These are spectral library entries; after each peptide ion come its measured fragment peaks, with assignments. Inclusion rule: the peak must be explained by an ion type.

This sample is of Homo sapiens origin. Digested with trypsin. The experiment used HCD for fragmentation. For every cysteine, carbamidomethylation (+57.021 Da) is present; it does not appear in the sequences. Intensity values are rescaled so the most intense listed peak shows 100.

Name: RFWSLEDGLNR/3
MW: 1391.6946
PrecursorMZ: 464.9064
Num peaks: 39
112.088 3 immonium R-17
157.109 6 y(1)-18
158.093 4 y(1)-17
159.092 3 immonium W
173.128 7 int SL-28
175.119 17 y(1)
201.124 3 int SL
215.139 2 int LE-28
227.067 11 int ED-18
243.134 4 int LE
245.077 2 int ED
272.135 19 y(2)-17
276.182 5 a(2)
286.140 3 int DGL
287.150 3 b(2)-17
289.162 37 y(2)
304.177 8 b(2)
402.246 11 y(3)
442.241 5 y(4)-17
459.267 93 y(4)
462.261 7 a(3)
490.257 11 b(3)
549.294 21 a(4)
556.286 7 y(5)-18
557.270 7 y(5)-17
559.279 66 b(4)-18
574.295 94 y(5)
577.289 100 b(4)
662.379 45 a(5)
672.360 4 b(5)-18
685.326 34 y(6)-18
690.373 56 b(5)
703.337 55 y(6)
816.420 3 y(7)
817.420 3 y(7) iso1
819.413 11 b(6)
934.442 3 b(7)
991.464 3 b(8)
1392.701 2 parent
Confidence: confident

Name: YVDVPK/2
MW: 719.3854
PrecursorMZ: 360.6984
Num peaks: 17
129.102 10 y(1)-18
130.086 3 y(1)-17
136.075 100 immonium Y
147.112 8 y(1)
187.106 2 int VD-28
215.102 2 int VD
226.154 14 y(2)-18
227.137 2 y(2)-17
235.143 61 a(2)
244.165 98 y(2)
263.138 7 b(2)
343.232 12 y(3)
378.165 5 b(3)
440.249 2 y(4)-18
441.236 2 y(4)-17
458.259 37 y(4)
557.327 28 y(5)
Confidence: confident